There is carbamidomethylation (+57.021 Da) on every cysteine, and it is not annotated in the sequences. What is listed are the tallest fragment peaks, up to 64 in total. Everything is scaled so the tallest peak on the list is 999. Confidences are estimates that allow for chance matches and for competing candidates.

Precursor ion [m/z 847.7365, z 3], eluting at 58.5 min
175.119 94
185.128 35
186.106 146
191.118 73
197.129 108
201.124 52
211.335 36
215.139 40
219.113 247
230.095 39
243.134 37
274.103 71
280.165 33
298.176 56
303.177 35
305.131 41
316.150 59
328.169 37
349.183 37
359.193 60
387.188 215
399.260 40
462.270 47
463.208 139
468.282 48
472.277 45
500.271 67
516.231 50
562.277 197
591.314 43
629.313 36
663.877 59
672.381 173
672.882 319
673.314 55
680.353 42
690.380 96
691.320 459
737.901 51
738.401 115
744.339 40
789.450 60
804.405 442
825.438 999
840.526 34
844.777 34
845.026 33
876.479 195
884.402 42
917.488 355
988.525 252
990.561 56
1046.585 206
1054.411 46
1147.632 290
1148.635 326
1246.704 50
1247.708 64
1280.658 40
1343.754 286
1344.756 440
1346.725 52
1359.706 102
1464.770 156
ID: ISDAIEDGTFFDNQALIEVCQR (0.99)
Molecular formula: C109H169N29O39S | Monoisotopic mass: 2540.1853 Da | Intensity explained: 33% | Bond coverage: 14 of 21 | Protein match: 2,3-bisphosphoglycerate-independent phosphoglycerate mutase (gpmI, P74507) | Position in protein: 85-106 | Species: Synechocystis sp. | Observed mass: 2540.188 Da | Residues whose order the peaks leave open: I1-S2, G8-Q14
Identified fragments:
175.119 94 y1
185.128 35 ?
186.106 146 ?
191.118 73 ?
197.129 108 ?
201.124 52 b2
211.335 36 ?
215.139 40 ?
219.113 247 ?
230.095 39 ?
243.134 37 ?
274.103 71 int(SDA)
280.165 33 ?
298.176 56 ?
303.177 35 y2
305.131 41 ?
316.150 59 b3
328.169 37 ?
349.183 37 ?
359.193 60 a4
387.188 215 b4
399.260 40 ?
462.270 47 ?
463.208 139 y3
468.282 48 ?
472.277 45 a5
500.271 67 b5
516.231 50 ?
562.277 197 y4
591.314 43 ?
629.313 36 b6
663.877 59 ?
672.381 173 ?
672.882 319 ?
673.314 55 y5-H2O
680.353 42 ?
690.380 96 ?
691.320 459 y5
737.901 51 ?
738.401 115 ?
744.339 40 b7
789.450 60 ?
804.405 442 y6
825.438 999 ?
840.526 34 ?
844.777 34 ?
845.026 33 ?
876.479 195 ?
884.402 42 b9-H2O
917.488 355 y7
988.525 252 y8
990.561 56 ?
1046.585 206 ?
1054.411 46 ?
1147.632 290 ?
1148.635 326 ?
1246.704 50 ?
1247.708 64 ?
1280.658 40 ?
1343.754 286 ?
1344.756 440 ?
1346.725 52 ?
1359.706 102 ?
1464.770 156 ?

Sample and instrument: This one is from Synechocystis sp. PCC 6803 substr. GT-I. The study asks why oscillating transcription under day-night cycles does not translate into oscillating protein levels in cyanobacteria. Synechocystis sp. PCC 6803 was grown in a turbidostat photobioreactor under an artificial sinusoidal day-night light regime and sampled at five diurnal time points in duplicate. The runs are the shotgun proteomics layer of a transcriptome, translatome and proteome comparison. Recorded for this sample: strain: PCC 6803 substrain GT-I; material: cells; medium: BG-11; setting: turbidostat photobioreactor, artificial day-night light regime, 7% CO2. Cleaved with trypsin. Run on Q Exactive HF, fragmented with HCD.